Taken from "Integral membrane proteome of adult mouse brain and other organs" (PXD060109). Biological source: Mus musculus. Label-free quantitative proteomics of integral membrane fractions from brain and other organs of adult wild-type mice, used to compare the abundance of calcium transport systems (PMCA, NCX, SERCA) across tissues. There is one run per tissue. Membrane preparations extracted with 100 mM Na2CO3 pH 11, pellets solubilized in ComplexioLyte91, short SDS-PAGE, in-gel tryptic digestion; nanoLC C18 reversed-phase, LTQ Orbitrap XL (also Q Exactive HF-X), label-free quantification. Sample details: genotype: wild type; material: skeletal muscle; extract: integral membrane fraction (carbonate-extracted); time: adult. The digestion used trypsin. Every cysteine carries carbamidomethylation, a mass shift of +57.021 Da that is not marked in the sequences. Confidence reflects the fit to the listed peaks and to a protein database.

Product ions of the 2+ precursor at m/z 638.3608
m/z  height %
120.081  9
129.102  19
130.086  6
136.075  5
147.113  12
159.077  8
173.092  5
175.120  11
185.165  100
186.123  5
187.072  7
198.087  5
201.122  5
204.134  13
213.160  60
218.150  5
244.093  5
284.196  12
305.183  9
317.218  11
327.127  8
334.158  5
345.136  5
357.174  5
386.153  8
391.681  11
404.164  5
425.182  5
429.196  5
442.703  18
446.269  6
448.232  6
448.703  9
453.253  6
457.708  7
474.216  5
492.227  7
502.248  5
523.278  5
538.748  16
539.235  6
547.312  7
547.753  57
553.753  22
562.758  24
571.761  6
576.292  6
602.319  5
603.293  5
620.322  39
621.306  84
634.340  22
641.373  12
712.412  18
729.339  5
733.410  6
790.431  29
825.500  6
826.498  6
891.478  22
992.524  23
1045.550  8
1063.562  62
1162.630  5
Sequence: IVATTGVSTEIGK (very strong)
Mods: none; Elemental formula: C55H98N14O20; Monoisotopic mass: 1274.7082 Da; Matched intensity: 47%; Backbone bonds with an ion: 11 of 12; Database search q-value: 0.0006; Protein match: Sarcoplasmic/endoplasmic reticulum calcium ATPase 1 (Atp2a1, Q8R429); Position in protein: 222-234; Observed mass: 1274.707 Da; Cleavage: one end was not made by the enzyme; Stretches of unproven order: T9-E10
Fragment annotation:
- 129.10: y1-H2O
- 130.09: y1-NH3
- 147.11: y1
- 159.08: internal-TG
- 173.09: internal-AT
- 185.17: a2
- 186.12: y2-H2O
- 204.13: y2
- 213.16: b2
- 284.20: b3
- 317.22: y3
- 523.28: y11-H2O^2+
- 547.31: y5
- 634.34: y6
- 733.41: y7
- 790.43: y8
- 891.48: y9
- 992.52: y10
- 1045.55: y11-H2O
- 1063.56: y11
- 1162.63: y12